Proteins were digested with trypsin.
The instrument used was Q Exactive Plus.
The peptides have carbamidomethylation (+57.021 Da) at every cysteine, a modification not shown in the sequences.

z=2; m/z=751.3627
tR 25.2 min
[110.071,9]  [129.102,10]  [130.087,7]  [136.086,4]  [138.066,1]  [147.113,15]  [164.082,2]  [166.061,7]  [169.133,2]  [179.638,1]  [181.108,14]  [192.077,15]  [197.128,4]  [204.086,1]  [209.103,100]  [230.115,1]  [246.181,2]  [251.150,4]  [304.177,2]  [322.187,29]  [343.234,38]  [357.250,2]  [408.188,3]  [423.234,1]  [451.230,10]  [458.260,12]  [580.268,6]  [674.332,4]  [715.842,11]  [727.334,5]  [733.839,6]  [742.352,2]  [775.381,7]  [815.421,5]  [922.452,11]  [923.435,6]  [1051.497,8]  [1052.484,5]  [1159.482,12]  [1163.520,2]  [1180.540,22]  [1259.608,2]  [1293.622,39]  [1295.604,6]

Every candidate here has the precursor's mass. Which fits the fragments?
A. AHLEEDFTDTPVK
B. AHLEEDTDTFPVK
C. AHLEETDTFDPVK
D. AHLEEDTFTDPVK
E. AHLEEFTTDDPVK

Candidate E. Counting the matched b and y ions gives 13 for A, 13 for B, 14 for C, 14 for D and 17 for E.

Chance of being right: 99%
What each peak is: 147.113 y1 | 246.181 y2 | 343.234 y3 | 458.260 y4 | 674.332 y6 | 775.381 y7 | 922.452 y8 | 1051.497 y9 | 1180.540 y10 | 1293.622 y11 | 715.842 y12++ | 209.103 b2 | 322.187 b3 | 451.230 b4 | 580.268 b5 | 727.334 b6 | 1159.482 b10 | 129.102 y1-H2O | 130.087 y1-NH3 | 1163.520 y10-NH3 | 304.177 b3-H2O | 181.108 a2 | 423.234 a4 | 742.352 precursor-H2O++ | 169.133 internal PV-CO | 197.128 internal PV | 251.150 internal HL | 110.071 imm H